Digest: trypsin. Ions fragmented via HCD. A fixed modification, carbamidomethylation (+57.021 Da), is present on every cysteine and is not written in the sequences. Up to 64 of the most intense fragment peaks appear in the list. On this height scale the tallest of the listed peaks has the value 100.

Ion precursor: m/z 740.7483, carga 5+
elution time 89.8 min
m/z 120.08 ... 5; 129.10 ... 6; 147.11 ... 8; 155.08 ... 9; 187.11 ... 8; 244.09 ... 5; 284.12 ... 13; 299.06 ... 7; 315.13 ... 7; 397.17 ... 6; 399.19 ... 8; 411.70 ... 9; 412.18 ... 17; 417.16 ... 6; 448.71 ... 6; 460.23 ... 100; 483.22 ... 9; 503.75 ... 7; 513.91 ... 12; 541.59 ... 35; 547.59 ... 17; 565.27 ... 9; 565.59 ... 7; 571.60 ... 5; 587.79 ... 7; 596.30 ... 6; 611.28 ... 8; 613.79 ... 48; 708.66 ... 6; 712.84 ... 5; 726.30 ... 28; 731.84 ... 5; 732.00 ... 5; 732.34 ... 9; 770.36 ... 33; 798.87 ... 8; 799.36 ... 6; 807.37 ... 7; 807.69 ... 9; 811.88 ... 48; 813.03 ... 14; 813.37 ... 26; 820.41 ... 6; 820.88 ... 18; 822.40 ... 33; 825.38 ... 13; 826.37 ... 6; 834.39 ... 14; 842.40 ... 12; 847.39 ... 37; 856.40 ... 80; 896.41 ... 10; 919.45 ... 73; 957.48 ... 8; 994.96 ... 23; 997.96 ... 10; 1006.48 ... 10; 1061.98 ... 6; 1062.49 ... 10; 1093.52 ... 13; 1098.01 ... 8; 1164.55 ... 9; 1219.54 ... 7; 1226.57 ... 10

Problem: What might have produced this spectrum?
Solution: LHREFHHGPDPTDTAPGEQAQDVASSPPESSFQK
ID confidence: near certain

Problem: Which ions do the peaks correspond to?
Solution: 120.08 imm(F) | 129.10 y1-H2O | 147.11 y1 | 155.08 internal GP | 244.09 internal QD | 284.12 internal PGE | 315.13 internal GEQ | 411.70 y7++ | 412.18 internal PGEQ | 460.23 y8++ | 483.22 internal PGEQA | 503.75 y9++ | 513.91 b13+++ | 547.59 b14+++ | 596.30 y5 | 611.28 internal PGEQAQ | 613.79 b10++ | 712.84 b12++ | 732.00 b20+++ | 732.34 b20+++ iso1 | 770.36 b13++ | 811.88 b14-H2O++ | 813.03 b22+++ | 813.37 b22+++ iso1 | 820.88 b14++ | 822.40 y7 | 847.39 b15-H2O++ | 856.40 b15++ | 896.41 b16-NH3++ | 919.45 y8 | 957.48 b7 | 994.96 y19++ | 997.96 b18++ | 1006.48 y9 | 1061.98 b19++ | 1093.52 y10 | 1164.55 y11 | 1226.57 b10

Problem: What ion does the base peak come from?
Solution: At m/z 460.23: y8++, corresponding to the last 8 residues (PPESSFQK), charge 2+.

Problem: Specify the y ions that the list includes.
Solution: y1, y5, y7, y8, y9, y10, y11 and y19.

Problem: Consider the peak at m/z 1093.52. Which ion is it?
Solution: The ion y10 accounts for m/z 1093.52: the last 10 residues (SSPPESSFQK), charge 1+.